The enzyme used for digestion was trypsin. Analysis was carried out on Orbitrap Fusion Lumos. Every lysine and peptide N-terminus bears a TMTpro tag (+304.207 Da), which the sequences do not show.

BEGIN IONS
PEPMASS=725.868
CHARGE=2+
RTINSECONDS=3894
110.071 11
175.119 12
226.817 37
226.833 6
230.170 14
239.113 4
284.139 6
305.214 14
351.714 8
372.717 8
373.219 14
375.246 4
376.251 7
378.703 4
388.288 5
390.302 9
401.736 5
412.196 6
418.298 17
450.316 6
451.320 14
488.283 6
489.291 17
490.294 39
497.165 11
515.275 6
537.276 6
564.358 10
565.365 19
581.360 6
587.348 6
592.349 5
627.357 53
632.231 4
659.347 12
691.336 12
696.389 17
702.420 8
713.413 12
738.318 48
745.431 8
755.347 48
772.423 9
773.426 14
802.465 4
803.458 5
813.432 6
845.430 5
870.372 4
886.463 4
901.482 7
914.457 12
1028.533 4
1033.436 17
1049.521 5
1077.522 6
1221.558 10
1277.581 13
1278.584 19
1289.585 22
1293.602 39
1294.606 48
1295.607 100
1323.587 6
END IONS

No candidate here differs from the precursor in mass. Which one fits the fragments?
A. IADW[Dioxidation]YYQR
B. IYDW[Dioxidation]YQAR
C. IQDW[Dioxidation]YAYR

IYDW[Dioxidation]YQAR, candidate B.

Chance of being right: 90%
Fragment assignments:
y5+	755.347
y5-NH3+	738.318
b1+	418.298
b3+	696.389
y7+	1033.436
whole tag	305.214
y1+	175.119
b4+	914.457
int. YDW[Dioxidation]	497.165
a1+	390.302
b2+	581.360
y4+	537.276
b5+	1077.522
a5+	1049.521
y6+	870.372
a4+	886.463